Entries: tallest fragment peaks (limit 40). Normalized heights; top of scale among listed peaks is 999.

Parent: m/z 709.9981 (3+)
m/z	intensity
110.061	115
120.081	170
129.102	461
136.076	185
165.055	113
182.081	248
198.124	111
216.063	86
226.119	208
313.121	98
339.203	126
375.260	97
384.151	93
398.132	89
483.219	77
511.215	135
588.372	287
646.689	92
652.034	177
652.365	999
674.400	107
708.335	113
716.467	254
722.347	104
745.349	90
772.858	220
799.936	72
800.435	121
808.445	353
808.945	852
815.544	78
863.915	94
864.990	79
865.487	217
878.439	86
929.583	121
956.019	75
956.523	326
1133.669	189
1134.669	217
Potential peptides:
#1 KSREEDPTLTEEEISAMY: good, 90%
Formula: C89H142N22O36S
Calculated mass: 2126.9678 Da
Error: +2.2 ppm
Explained intensity: 15%
Stretches of unproven order: K1-D6, P7-E12, I14-A16
Matched peaks: [(136.076, "Imm-Y"), (182.081, "y1"), (198.124, "b2-H2O"), (313.121, "y2"), (708.335, "b12++"), (745.349, "b6"), (772.858, "b13++"), (863.915, "b15-H2O++")]

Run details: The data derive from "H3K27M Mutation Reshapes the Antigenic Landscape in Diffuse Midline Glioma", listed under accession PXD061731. The sample was sourced from Homo sapiens. Cell pellets lysed in CHAPS buffer; HLA-I complexes immunoprecipitated with W6/32 on magnetic protein A beads; acid elution, C18 cleanup, stepwise acetonitrile fractions pooled into three pools; nanoLC C18 90-min gradient, Orbitrap Exploris 480 DDA, HCD. Experimental condition: strain: BT245; material: cells; genotype: H3K27M knockout (mutant H3F3A allele disrupted); health: diffuse midline glioma, H3K27-altered; treatment: untreated; medium: tumour stem medium; extract: HLA class I immunoprecipitation (W6/32). Prep note: protease digestion skipped. Spectra were recorded on Orbitrap Exploris 480 using HCD fragmentation.